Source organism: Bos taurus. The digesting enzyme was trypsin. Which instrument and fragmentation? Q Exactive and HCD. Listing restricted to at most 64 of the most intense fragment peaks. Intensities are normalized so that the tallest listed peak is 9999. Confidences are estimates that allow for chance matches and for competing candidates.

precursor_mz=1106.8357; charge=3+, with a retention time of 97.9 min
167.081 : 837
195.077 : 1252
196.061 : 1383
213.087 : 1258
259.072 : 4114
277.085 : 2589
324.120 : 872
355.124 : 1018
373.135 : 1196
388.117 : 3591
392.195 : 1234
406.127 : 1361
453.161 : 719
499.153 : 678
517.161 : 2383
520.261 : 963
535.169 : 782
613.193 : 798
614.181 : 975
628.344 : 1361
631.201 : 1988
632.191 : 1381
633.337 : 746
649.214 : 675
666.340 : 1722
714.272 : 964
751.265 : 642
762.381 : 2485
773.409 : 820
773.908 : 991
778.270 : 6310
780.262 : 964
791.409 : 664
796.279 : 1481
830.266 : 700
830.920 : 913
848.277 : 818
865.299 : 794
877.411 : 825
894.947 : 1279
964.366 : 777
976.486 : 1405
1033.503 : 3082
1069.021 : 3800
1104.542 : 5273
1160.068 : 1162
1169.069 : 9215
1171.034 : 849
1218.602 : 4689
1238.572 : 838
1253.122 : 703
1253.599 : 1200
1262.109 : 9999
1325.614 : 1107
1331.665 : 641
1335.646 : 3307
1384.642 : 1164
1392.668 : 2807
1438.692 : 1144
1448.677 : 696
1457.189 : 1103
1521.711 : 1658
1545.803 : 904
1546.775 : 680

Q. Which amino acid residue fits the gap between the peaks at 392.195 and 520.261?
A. The step is 128.066; glutamine (Q) has residue mass 128.059 and matches it.

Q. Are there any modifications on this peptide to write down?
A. Yes, modified as follows: oxidation on M2.

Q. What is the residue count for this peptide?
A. The peptide has 28 residues.

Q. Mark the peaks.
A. 392.195: y3, 520.261: y4, 633.337: y5, 762.381: y6, 877.411: y7, 1331.665: y11, 666.340: y11++, 1545.803: y13, 773.409: y13++, 830.920: y14++, 894.947: y15++, 976.486: y16++, 1033.503: y17++, 1069.021: y18++, 1104.542: y19++, 1169.069: y20++, 1218.602: y21++, 1262.109: y22++, 1335.646: y23++, 1392.668: y24++, 1457.189: y25++, 1521.711: y26++, 277.085: b2, 406.127: b3, 535.169: b4, 649.214: b5, 796.279: b6, 1160.068: y20-H2O++, 1253.122: y22-H2O++, 1253.599: y22-NH3++, 1448.677: y25-NH3++, 213.087: b2-CH4SO, 259.072: b2-H2O, 388.117: b3-H2O, 517.161: b4-H2O, 631.201: b5-H2O, 632.191: b5-NH3, 778.270: b6-H2O, 865.299: b7-H2O, 964.366: b8-H2O, 355.124: internal EEN-H2O, 373.135: internal EEN, 773.908: y13++ iso1

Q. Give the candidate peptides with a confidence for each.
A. EM[Oxidation]EENFSVEAANYQDTIGRLQDEIQNMK
Certainty: almost certain
Also possible: n/a

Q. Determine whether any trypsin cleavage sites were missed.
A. It contains 1, located after R19.

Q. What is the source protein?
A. Vimentin (VIM, P48616), residues 346 to 373.

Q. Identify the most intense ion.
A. That peak, m/z 1262.109, is y22++: the last 22 residues (SVEAANYQDTIGRLQDEIQNMK), charge 2+.

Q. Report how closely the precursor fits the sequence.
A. Computed m/z 1106.8345, giving +1.1 ppm error.